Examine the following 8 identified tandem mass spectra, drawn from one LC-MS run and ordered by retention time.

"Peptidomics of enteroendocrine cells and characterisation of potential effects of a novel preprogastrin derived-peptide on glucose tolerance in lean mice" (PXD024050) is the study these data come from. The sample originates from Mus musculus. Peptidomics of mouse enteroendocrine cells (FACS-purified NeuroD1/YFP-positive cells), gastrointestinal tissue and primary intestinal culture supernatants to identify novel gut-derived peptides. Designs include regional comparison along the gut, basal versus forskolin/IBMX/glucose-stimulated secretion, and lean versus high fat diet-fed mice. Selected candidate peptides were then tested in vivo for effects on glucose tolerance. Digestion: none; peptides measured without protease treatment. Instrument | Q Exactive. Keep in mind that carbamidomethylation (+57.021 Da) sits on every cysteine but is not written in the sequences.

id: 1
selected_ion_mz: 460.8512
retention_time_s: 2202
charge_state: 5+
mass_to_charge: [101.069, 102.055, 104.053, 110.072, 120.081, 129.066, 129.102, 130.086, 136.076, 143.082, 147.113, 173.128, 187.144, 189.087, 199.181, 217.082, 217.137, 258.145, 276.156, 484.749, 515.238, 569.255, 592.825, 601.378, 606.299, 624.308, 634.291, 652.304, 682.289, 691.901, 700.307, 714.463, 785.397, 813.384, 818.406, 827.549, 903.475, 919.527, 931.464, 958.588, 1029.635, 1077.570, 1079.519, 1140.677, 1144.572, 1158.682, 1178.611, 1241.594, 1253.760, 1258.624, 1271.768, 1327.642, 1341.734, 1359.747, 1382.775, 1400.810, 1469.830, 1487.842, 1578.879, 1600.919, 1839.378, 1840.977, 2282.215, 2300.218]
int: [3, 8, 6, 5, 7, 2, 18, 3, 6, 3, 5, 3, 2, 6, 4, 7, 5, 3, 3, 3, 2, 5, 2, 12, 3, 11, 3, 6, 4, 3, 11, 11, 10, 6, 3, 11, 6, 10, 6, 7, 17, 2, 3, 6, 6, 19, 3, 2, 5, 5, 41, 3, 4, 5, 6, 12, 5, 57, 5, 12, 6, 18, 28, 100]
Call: SKHESMISELEVRLKKEEK [90%]
Theoretical neutral mass: 2299.2206 Da
Mass error: -0.4 ppm
Bonds covered: 8 of 18
Fragment annotation: 2300.218: prec | 1487.842: y12 | 1271.768: y10 | 1158.682: y9 | 129.102: y1-H2O | 1029.635: y8 | 1600.919: y13 | 1400.810: y11 | 700.307: b6 | 785.397: a7 | 102.055: imm. E | 1140.677: y9-H2O | 104.053: imm. M | 813.384: b7 | 1253.760: y10-H2O | 110.072: imm. H | 147.113: y1 | 1469.830: y12-H2O | 691.901: y11-H2O^2 | 130.086: y1-NH3 | 276.156: y2 | 258.145: y2-H2O | 515.238: b9^2 | 1077.570: b18^2

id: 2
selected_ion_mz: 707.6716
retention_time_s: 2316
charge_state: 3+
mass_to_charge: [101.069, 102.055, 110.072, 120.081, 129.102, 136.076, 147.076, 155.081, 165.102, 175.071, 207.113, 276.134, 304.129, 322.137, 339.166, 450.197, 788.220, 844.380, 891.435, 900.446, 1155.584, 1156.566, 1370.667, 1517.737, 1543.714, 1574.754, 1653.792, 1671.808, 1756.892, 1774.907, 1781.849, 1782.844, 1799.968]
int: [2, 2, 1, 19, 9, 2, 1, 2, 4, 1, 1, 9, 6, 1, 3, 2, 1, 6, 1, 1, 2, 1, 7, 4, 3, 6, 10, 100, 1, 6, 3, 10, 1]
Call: SSFQPGFGSAGGSNTFSRTTK [90%]
Theoretical neutral mass: 2119.9923 Da
Mass error: +0.3 ppm
Bonds covered: 7 of 20
Fragment annotation: 1671.808: y17 | 120.081: imm. F | 1653.792: y17-H2O | 1782.844: y18-NH3 | 129.102: y1-H2O | 276.134: FQ internal | 1370.667: y14 | 1574.754: y16 | 304.129: b3-H2O | 1517.737: y15 | 1781.849: y18-H2O | 101.069: imm. Q | 1155.584: y11 | 450.197: b4 | 155.081: PG internal | 900.446: y18^2 | 175.071: b2 | 147.076: a2 | 891.435: y18-H2O^2 | 322.137: b3

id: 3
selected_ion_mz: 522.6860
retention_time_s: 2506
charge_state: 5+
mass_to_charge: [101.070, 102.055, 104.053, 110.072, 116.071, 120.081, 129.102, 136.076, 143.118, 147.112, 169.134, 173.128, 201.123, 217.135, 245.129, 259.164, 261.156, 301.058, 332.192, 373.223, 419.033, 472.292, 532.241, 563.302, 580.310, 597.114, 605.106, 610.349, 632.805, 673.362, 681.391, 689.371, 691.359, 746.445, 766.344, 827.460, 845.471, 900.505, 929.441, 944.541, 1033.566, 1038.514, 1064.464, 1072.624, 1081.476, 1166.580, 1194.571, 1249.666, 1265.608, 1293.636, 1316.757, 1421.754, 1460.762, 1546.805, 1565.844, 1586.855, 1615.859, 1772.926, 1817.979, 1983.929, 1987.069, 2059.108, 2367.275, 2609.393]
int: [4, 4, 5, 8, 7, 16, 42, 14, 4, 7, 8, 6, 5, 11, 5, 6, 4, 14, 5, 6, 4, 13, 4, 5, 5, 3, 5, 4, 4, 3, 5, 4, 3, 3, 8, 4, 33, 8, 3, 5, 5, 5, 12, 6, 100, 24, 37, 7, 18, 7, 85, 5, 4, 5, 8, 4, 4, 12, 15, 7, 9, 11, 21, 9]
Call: KAQDEGHLSDIVPFKVPGKDTVTK [90%]
Theoretical neutral mass: 2608.3861 Da
Mass error: +2.9 ppm
Bonds covered: 10 of 23
Fragment annotation: 1081.476: b10 | 1316.757: y12 | 129.102: y1-H2O | 1194.571: b11 | 845.471: y8 | 1166.580: a11 | 120.081: imm. F | 472.292: VPFK internal | 1064.464: b10-NH3 | 217.135: PF-CO internal | 2609.393: prec | 110.072: imm. H | 766.344: b7 | 147.112: y1 | 1293.636: b12 | 116.071: y2-NH3^2 | 1072.624: y10 | 173.128: LS-CO internal | 373.223: PFK internal | 245.129: PF internal | 944.541: y9 | 563.302: y5 | 201.123: LS internal | 532.241: b10-H2O^2 | 610.349: y11^2 | 102.055: imm. E | 101.070: imm. Q | 827.460: y8-H2O

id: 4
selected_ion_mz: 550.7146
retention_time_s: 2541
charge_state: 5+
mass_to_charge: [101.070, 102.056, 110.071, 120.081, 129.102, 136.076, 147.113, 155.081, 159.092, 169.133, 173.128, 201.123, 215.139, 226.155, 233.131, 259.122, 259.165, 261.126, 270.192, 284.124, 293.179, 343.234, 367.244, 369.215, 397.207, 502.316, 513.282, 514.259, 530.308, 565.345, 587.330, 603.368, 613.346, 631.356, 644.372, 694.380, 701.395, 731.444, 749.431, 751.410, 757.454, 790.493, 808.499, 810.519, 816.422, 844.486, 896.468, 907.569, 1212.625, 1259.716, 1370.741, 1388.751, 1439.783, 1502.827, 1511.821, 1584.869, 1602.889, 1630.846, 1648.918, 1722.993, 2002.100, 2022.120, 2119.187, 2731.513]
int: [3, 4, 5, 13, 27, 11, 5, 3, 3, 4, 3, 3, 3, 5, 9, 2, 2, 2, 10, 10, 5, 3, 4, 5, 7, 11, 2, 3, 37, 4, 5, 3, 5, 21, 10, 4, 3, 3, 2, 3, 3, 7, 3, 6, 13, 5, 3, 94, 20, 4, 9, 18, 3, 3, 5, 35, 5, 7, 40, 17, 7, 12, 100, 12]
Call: RIPYTPGEIPKFSLQDPPNKKPKV [90%]
Theoretical neutral mass: 2748.5327 Da
Mass error: +1.4 ppm
Bonds covered: 10 of 23
Fragment annotation: 2119.187: y19 | 907.569: y8 | 530.308: b4 | 631.356: b5 | 1722.993: y15 | 120.081: imm. F | 2022.120: y18 | 502.316: a4 | 136.076: imm. Y | 284.124: PGE internal | 270.192: b2 | 397.207: PGEI internal | 810.519: y7 | 226.155: PK internal | 613.346: b5-H2O | 102.056: imm. E | 367.244: b3 | 565.345: PPNKK internal | 155.081: PG internal | 343.234: y3 | 896.468: b8-H2O | 701.395: PKFSLQ internal | 173.128: SL-CO internal | 101.070: imm. Q | 201.123: SL internal | 513.282: b4-NH3 | 749.431: y13^2

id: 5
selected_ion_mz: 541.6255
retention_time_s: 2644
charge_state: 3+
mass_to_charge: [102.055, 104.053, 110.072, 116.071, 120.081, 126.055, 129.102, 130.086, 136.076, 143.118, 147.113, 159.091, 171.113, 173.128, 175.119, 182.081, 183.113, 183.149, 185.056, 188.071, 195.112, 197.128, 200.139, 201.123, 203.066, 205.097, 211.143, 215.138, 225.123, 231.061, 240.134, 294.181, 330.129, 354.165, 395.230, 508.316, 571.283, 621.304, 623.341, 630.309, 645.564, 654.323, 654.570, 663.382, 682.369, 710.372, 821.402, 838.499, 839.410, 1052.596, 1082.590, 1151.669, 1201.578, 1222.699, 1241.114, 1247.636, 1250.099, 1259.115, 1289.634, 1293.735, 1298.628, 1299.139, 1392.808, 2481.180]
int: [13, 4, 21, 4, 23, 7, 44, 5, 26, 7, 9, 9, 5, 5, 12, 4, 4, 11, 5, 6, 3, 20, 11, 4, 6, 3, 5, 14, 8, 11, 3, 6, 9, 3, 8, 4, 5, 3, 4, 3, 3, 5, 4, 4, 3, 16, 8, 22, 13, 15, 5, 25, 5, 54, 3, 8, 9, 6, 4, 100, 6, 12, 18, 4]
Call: DDVAAVVDGRLSIHR [99%]
Theoretical neutral mass: 1621.8536 Da
Mass error: +0.6 ppm
Bonds covered: 7 of 14
Fragment annotation: 1293.735: y12 | 1222.699: y11 | 1151.669: y10 | 838.499: y7 | 110.072: imm. H | 1392.808: y13 | 1052.596: y9 | 175.119: y1 | 231.061: b2 | 330.129: b3 | 143.118: VA-CO internal | 203.066: a2 | 173.128: LS-CO internal | 171.113: VA internal | 183.113: LS-H2O internal | 201.123: LS internal

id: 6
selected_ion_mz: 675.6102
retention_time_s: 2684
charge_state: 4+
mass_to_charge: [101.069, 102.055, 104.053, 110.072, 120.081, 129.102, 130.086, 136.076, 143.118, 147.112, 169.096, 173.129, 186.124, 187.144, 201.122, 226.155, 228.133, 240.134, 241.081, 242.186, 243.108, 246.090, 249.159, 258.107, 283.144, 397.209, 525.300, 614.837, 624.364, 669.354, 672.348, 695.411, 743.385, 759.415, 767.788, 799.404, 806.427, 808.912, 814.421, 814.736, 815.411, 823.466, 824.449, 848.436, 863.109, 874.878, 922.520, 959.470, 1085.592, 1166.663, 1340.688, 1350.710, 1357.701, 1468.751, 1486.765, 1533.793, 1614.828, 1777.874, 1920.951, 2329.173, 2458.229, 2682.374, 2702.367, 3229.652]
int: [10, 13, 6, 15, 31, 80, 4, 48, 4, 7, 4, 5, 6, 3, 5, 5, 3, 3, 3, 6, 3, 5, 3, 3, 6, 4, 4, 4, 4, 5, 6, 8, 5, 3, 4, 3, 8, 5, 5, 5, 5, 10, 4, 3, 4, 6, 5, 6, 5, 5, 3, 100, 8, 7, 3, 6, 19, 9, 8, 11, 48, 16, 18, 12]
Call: LKQARFLENQEQEYVQAVKSYK [99%]
Theoretical neutral mass: 2698.4079 Da
Mass error: +1.4 ppm
Bonds covered: 12 of 21
Fragment annotation: 129.102: y1-H2O | 136.076: imm. Y | 2458.229: y20 | 120.081: imm. F | 1614.828: b13 | 102.055: imm. E | 823.466: y7 | 101.069: imm. Q | 1777.874: b14 | 695.411: y6 | 806.427: y7-NH3 | 1357.701: b11 | 1468.751: b12-NH3 | 147.112: y1 | 242.186: b2 | 743.385: b12^2 | 1085.592: y9 | 922.520: y8 | 130.086: y1-NH3 | 525.300: y4 | 397.209: y3 | 624.364: y5 | 614.837: b10^2 | 799.404: b13-NH3^2 | 1340.688: b11-NH3 | 848.436: y14-H2O^2

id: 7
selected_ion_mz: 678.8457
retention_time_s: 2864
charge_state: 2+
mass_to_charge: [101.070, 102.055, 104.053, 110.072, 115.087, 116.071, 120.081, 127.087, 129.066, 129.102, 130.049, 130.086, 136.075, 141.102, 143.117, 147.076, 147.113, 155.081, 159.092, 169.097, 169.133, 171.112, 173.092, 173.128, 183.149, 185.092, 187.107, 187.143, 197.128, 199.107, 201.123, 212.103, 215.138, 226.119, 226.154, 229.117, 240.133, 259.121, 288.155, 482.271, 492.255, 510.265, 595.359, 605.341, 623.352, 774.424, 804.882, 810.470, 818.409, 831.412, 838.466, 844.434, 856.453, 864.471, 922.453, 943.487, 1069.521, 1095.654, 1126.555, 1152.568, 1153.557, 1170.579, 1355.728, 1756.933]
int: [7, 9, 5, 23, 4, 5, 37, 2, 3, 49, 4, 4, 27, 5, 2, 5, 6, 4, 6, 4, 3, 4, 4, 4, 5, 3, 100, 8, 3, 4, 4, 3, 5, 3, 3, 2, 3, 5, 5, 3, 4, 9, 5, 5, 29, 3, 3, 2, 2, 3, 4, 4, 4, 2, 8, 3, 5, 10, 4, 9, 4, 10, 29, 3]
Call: TLASHLPSDFTPA [99%]
Theoretical neutral mass: 1355.6721 Da
Mass error: +3.5 ppm
Bonds covered: 6 of 12
Fragment annotation: 187.107: y2 | 120.081: imm. F | 623.352: b6 | 110.072: imm. H | 1170.579: b11 | 510.265: b5 | 1152.568: b11-H2O | 187.143: a2 | 922.453: b9 | 595.359: a6 | 605.341: b6-H2O | 1069.521: b10 | 288.155: y3 | 215.138: b2 | 492.255: b5-H2O | 199.107: TP internal | 171.112: TP-CO internal | 169.097: y2-H2O | 197.128: b2-H2O | 185.092: PS internal | 482.271: a5

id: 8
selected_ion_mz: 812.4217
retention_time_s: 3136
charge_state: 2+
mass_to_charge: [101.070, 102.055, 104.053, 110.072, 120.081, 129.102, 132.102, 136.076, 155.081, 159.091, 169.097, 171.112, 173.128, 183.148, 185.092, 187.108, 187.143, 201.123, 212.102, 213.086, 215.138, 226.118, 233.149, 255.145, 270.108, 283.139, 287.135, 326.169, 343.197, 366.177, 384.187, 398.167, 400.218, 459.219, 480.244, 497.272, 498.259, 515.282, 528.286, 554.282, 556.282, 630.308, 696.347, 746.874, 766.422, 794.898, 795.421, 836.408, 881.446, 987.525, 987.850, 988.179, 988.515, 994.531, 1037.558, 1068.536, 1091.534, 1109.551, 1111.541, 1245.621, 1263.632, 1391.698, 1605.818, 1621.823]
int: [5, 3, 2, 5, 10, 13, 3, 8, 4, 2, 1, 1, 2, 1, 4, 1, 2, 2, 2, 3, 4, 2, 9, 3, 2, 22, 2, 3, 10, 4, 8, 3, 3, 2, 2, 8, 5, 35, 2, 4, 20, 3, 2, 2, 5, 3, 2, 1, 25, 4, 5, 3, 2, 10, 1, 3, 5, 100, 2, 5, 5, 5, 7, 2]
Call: RVNGEPLDLDPGQTL [99%]
Theoretical neutral mass: 1622.8264 Da
Mass error: +1.5 ppm
Bonds covered: 8 of 14
Fragment annotation: 1109.551: b10 | 515.282: y5 | 881.446: b8 | 283.139: PGQ internal | 556.282: b5 | 994.531: b9 | 343.197: y3-H2O | 233.149: y2 | 384.187: PGQT internal | 497.272: y5-H2O | 1391.698: b13 | 498.259: y5-NH3 | 101.070: imm. Q | 1245.621: b12-H2O | 766.422: b7 | 1263.632: b12 | 554.282: PLDLD internal | 215.138: y2-H2O | 155.081: PG internal | 185.092: DP-CO internal | 398.167: NGEP internal | 326.169: PLD internal | 630.308: y6 | 102.055: imm. E | 213.086: DP internal | 400.218: y4-H2O | 132.102: y1 | 746.874: b14^2 | 287.135: GQT internal | 528.286: a5 | 696.347: b13^2 | 270.108: DPG internal